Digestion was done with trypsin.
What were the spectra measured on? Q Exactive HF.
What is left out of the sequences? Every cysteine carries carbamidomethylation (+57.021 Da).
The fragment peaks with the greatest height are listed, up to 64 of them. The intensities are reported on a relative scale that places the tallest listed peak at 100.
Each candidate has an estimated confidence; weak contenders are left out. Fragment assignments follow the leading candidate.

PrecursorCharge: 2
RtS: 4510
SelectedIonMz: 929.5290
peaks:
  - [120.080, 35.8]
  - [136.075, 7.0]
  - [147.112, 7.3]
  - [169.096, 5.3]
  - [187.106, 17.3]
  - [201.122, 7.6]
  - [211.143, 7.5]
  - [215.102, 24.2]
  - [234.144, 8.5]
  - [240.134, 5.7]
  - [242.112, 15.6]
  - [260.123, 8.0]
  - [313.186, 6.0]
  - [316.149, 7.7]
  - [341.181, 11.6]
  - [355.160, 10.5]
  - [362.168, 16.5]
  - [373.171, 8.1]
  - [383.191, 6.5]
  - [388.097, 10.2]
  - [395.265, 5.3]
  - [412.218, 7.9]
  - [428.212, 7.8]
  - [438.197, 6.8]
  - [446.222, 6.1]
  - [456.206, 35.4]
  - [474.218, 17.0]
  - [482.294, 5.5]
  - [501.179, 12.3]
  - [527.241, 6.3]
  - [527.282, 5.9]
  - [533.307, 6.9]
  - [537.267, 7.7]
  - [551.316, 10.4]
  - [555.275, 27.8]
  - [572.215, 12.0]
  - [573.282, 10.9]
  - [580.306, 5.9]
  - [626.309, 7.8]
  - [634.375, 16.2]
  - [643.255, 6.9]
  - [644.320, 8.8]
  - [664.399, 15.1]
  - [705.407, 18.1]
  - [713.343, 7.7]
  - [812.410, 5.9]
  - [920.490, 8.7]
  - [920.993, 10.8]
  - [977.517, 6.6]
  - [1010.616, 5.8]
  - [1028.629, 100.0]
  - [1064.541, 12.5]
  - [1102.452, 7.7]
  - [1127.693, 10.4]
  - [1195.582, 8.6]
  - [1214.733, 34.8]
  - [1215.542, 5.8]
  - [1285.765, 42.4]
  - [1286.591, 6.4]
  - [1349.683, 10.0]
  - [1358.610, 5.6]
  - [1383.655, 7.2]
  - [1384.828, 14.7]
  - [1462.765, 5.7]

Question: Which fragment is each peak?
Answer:
y1 147.112
a2 187.106
VT internal 201.122
PL internal 211.143
b2 215.102
y2 234.144
TGT-18 internal 242.112
TGT internal 260.123
b3 316.149
b4-18 355.160
b4 373.171
PLIA internal 395.265
a5 446.222
b5-18 456.206
b5 474.218
PLIAS internal 482.294
b6-18 555.275
b6 573.282
b7-18 626.309
y6 634.375
b7 644.320
y7 705.407
b8-18 713.343
b9-18 812.410
y10-18 1010.616
y10 1028.629
y11 1127.693
y12 1214.733
y13 1285.765
y14 1384.828

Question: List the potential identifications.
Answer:
1. DVTGTVASVPLIASSIISK (0.99)